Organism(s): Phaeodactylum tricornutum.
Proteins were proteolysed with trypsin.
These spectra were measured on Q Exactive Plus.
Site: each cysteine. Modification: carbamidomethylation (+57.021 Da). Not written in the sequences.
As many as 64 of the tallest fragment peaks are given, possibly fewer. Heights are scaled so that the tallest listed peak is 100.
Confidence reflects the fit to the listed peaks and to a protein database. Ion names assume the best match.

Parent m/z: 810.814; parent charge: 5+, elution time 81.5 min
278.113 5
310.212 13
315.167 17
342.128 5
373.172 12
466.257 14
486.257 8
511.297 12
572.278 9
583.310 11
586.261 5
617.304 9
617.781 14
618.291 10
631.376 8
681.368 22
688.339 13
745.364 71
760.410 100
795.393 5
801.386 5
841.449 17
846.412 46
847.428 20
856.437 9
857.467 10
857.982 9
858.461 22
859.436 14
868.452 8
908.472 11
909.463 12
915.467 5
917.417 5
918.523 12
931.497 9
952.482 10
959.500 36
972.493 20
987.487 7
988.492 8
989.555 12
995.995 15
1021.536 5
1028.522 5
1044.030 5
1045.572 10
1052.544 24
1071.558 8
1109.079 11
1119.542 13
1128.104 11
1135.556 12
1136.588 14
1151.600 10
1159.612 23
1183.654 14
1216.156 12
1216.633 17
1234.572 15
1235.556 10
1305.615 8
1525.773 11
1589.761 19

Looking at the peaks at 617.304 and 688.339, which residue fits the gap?
Gap: 71.035 | Match: alanine (A) | Residue mass: 71.037

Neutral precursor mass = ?
Multiplying (m/z − 1.00728) by 5 gives a neutral mass of 4049.034 Da.

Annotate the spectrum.
y5 at 617.304; y6 at 688.339; y7 at 745.364; y8 at 858.461; y9 at 972.493; y10 at 1135.556; y14 at 1589.761; y14^2 at 795.393; y15^2 at 859.436; y17^2 at 952.482; y18^2 at 995.995; y19^2 at 1052.544; y20^2 at 1109.079; y21^2 at 1159.612; y22^2 at 1216.156; b4 at 511.297; b7 at 846.412; b8 at 959.500; b9 at 1119.542; b10 at 1234.572; b10^2 at 617.781; b11 at 1305.615; y7-64 at 681.368; y10-64 at 1071.558; y14-64 at 1525.773; y18-17^2 at 987.487; y19-17^2 at 1044.030; b14-18^2 at 801.386; b18-18^2 at 1021.536; a8 at 931.497; int(YN) at 278.113; int(SNL) at 315.167; int(PDE) at 342.128

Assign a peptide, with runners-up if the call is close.
- LFLHYGDLCDASNLITIISSVKPDEIYNLGAM(ox)SHVK, secure, 99%